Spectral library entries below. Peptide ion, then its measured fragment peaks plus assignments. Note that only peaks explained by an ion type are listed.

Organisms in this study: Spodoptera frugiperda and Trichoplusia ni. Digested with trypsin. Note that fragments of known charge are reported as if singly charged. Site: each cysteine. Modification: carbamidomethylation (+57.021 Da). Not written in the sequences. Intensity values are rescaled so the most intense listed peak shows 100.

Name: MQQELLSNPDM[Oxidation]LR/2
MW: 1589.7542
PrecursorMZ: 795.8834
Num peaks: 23
175.119 41 y1
243.080 25 b2-NH3
260.107 88 b2
288.203 14 y2
371.193 38 int QEL
371.242 35 y3-CH4SO
388.165 35 b3
435.238 19 y3
517.208 27 b4
583.321 52 y5-CH4SO
630.292 16 b5
647.318 60 y5
697.364 32 y6-CH4SO
761.362 27 y6
784.395 100 y7-CH4SO
848.392 73 y7
897.480 83 y8-CH4SO
961.476 50 y8
1010.564 55 y9-CH4SO
1074.565 27 y9
1139.607 44 y10-CH4SO
1203.602 17 y10
1267.665 41 y11-CH4SO
Confidence in the match: high